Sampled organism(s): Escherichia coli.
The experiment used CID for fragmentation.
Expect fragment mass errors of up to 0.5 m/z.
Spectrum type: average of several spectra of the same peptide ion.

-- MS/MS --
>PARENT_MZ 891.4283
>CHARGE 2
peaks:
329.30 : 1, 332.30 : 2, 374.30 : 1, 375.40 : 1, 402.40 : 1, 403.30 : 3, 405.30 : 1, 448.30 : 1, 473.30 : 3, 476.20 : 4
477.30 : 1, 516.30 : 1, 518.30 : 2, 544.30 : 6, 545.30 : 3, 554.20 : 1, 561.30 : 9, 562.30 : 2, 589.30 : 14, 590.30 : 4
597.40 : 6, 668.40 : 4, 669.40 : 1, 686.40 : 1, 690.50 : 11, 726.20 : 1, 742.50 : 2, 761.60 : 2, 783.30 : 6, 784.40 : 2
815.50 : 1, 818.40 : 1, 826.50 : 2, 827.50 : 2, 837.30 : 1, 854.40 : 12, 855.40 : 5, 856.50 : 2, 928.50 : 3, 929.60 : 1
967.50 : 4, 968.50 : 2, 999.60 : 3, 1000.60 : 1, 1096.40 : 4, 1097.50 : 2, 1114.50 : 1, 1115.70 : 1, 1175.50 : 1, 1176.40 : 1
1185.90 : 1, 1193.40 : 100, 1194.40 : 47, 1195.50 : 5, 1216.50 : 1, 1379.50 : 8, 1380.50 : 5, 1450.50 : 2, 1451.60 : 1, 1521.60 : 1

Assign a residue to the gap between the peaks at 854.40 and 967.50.
The gap equals 113.10 and corresponds to leucine or isoleucine (L/I), which has a residue mass of 113.08.

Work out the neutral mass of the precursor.
By the relation M = (m/z − 1.00728) × 2, M is 1780.842 Da.

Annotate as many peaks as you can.
783.30 -> y6, 854.40 -> y7, 967.50 -> y8, 1096.40 -> y9, 1193.40 -> y10, 597.40 -> y10 2+, 1379.50 -> y11, 690.50 -> y11 2+, 332.30 -> b3, 403.30 -> b4, 589.30 -> b5, 928.50 -> b8, 999.60 -> b9, 561.30 -> a5, 590.30 -> b5 iso1, 784.40 -> y6 iso1, 855.40 -> y7 iso1, 929.60 -> b8 iso1, 968.50 -> y8 iso1, 1000.60 -> b9 iso1, 1097.50 -> y9 iso1, 1194.40 -> y10 iso1, 1380.50 -> y11 iso1

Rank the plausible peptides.
FLAAWPEIADNYSER
Chance of being right: 99%

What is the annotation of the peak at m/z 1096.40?
m/z 1096.40 is identified as y9, representing the last 9 residues (EIADNYSER), charge 1+.

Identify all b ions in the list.
b3, b4, b5, b8 and b9.